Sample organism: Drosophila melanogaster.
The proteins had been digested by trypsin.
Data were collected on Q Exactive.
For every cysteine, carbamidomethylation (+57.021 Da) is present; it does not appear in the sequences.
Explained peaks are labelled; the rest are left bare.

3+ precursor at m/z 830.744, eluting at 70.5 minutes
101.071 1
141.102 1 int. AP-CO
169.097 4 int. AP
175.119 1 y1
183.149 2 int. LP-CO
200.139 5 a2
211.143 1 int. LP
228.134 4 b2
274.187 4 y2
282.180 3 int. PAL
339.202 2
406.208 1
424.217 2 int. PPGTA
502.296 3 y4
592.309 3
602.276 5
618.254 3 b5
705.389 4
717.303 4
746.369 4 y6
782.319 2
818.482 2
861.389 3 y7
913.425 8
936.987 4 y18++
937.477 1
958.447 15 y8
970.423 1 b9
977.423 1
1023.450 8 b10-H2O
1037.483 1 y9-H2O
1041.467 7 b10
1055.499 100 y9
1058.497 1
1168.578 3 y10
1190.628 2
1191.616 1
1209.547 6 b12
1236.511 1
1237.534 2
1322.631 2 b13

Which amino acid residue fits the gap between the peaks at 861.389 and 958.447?
Delta = 97.058; match: proline (P) (residue mass 97.053).

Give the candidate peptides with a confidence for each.
NITECPPGTAPALLPPDEDVEVR
Certainty: 99%

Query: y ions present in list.
y1, y2, y4, y6, y7, y8, y9, y10 and y18.

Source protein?
GH26702p (CG4669, Q961F4), residues 521 to 543 (shared; other genes: 1).